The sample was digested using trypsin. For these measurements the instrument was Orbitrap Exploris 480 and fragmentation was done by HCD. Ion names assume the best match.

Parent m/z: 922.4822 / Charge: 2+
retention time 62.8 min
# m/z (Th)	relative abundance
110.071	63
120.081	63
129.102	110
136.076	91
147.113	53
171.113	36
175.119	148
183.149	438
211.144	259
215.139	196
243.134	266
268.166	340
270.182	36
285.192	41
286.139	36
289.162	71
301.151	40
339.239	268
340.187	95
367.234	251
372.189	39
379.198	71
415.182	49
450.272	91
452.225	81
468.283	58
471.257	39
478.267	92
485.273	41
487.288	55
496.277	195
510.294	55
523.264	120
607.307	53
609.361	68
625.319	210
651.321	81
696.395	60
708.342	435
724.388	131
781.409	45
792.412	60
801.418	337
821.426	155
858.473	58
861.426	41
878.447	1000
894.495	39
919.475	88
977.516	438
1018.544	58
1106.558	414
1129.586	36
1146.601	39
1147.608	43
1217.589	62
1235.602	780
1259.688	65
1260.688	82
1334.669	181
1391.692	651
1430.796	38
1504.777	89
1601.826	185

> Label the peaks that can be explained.
- 175.119: y1
- 289.162: y2
- 452.225: y3
- 523.264: y4
- 651.321: y5
- 708.342: y6
- 821.426: y7
- 878.447: y8
- 977.516: y9
- 1106.558: y10
- 1235.602: y11
- 1334.669: y12
- 1391.692: y13
- 1504.777: y14
- 1601.826: y15
- 801.418: y15^2
- 243.134: b2
- 340.187: b3
- 510.294: b5
- 609.361: b6
- 861.426: y8-NH3
- 1217.589: y11-H2O
- 792.412: y15-H2O^2
- 215.139: a2
- 171.113: int(LG)
- 183.149: int(PL-CO)
- 211.144: int(PL)
- 268.166: int(PLG)
- 270.182: int(LGV)
- 286.139: int(GVE)
- 367.234: int(PLGV)
- 415.182: int(GVEE)
- 496.277: int(PLGVE)
- 625.319: int(PLGVEE)
- 136.076: immonium Y

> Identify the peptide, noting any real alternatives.
IEPLGVEEVGLGQAYNR
Certainty: very high, 99%
Probably mixed in: LSGGVAVIQVGAATETELK (2+), giving y1 147.113, b6 485.273, y9 919.475, y10 1018.544, y11 1146.601, y12 1259.688